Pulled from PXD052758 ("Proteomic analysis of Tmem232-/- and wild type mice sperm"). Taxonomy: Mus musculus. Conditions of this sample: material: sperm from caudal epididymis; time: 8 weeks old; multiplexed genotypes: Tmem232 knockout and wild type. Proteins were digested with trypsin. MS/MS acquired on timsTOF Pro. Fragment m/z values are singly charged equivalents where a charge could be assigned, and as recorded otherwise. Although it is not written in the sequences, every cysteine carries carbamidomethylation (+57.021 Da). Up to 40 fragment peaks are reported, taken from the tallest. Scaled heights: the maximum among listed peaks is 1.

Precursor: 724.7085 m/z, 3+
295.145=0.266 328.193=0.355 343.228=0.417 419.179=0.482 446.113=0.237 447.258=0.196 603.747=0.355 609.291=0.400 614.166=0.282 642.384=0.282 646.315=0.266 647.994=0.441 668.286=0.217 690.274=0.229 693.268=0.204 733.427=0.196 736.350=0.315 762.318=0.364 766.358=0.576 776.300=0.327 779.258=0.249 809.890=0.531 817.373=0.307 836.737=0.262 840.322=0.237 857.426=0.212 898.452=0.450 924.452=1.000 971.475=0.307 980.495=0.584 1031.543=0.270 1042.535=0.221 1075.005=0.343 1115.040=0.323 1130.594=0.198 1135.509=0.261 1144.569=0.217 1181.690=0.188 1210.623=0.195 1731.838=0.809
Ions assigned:
  1042.535 y8+
  766.358 y12++
  809.890 y13++
  1731.838 y14+
  980.495 y16++
  1130.594 b10+
  857.426 y14-H2O++
  971.475 y16-H2O++
Peptide: LVLDLSCEISLIKSECHR
Confidence: probable, 90%
PTMs: only the fixed ones
Calculated monoisotopic mass: 2171.1079 Da
Error: -1.9 ppm
Share of listed intensity explained: 25%
Cleavages seen: 5 of 17
Protein: Zona pellucida-binding protein 1 (Zpbp, Q62522)
Protein's organism: Mus musculus
Neutral mass: 2171.104 Da